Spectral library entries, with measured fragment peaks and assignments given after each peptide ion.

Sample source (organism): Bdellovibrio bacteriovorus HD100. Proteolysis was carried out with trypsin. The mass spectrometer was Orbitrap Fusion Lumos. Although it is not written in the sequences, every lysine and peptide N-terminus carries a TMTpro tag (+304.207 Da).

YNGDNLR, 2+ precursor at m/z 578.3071
(200.139, 4);(226.816, 24);(226.832, 9);(228.134, 2);(230.170, 10);(233.181, 5);
(271.176, 4) y2-NH3;(285.009, 3);(288.203, 6) y2;(291.664, 3);(300.064, 2);(305.215, 12) whole tag;
(346.172, 2);(355.070, 4);(356.070, 7);(362.236, 2);(385.219, 12) y3-NH3;(388.289, 4);
(402.246, 89) y3;(412.232, 2);(440.282, 7) a1;(451.320, 20);(468.278, 17) b1;(477.095, 2);
(486.229, 2);(491.279, 7);(500.250, 4) y4-NH3;(517.273, 3) y4;(566.352, 3);(569.797, 5) p-NH3²⁺;
(574.293, 6) y5;(582.322, 10) b2;(590.347, 4);(639.342, 7) b3;(654.284, 3);(665.416, 4);
(671.312, 9) y6-NH3;(688.338, 9) y6;(705.375, 16);(723.383, 5);(737.344, 4) b4-NH3;(753.383, 3);
(754.369, 41) b4;(771.395, 2);(772.396, 2);(840.416, 4) a5;(851.395, 7);(851.480, 3);
(868.412, 26) b5;(869.400, 2);(977.442, 21);(981.468, 11);(983.460, 17);(994.461, 100);
(996.459, 46);(997.473, 66);(1000.474, 55);(1002.489, 2);(1017.940, 2);(1022.471, 3);
(1023.470, 4);(1025.470, 10);(1028.488, 3);(1029.487, 5)
Probability: 0.99

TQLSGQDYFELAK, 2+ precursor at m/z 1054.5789
(226.822, 100);(230.170, 9);(243.326, 8);(246.743, 7);(406.264, 7) b1;(451.322, 14) y1;
(522.357, 9) y2;(525.056, 7);(534.320, 11) b2;(538.780, 8);(647.402, 11) b3;(684.009, 7);
(714.059, 7);(734.436, 14) b4;(745.143, 12);(988.357, 8);(1034.554, 7) b7;(1099.765, 7);
(1535.375, 7);(1783.033, 7);(1947.018, 13)
Probability: 0.99

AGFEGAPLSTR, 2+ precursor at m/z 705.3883
(211.144, 2);(226.821, 24);(230.170, 6);(233.180, 4);(242.674, 1);(259.140, 2) y2-NH3;
(276.167, 2) y2;(298.176, 3) internal PLS;(305.214, 9) whole tag;(328.161, 2);(346.171, 5) y3-NH3;(348.256, 6) a1;
(355.196, 3);(359.239, 2);(363.200, 3) y3;(376.251, 13) b1;(383.706, 5);(391.161, 2) internal GFEG;
(418.297, 2);(419.227, 2);(433.273, 4) b2;(451.319, 3);(467.752, 2);(513.302, 3);
(552.347, 3) a3;(556.308, 12) y5-NH3;(573.335, 10) y5;(580.342, 7) b3;(592.351, 3);(644.368, 3) y6;
(651.343, 2);(681.387, 3) a4;(683.382, 3) y7-H2O;(684.373, 3) y7-NH3;(696.383, 9) p-H2O²⁺;(701.394, 33) y7;
(709.383, 9) b4;(733.295, 2);(745.529, 2);(766.406, 13) b5;(809.449, 9) a6;(830.435, 4) y8;
(837.442, 32) b6;(886.824, 3);(887.153, 2);(888.826, 4);(977.505, 5) y9;(1034.524, 22) y10;
(1047.577, 4) b8;(1105.569, 9);(1162.604, 1);(1177.596, 8);(1180.603, 7);(1189.596, 2);
(1231.608, 13);(1237.631, 7);(1248.635, 100);(1253.651, 53);(1254.654, 56)
Probability: 0.99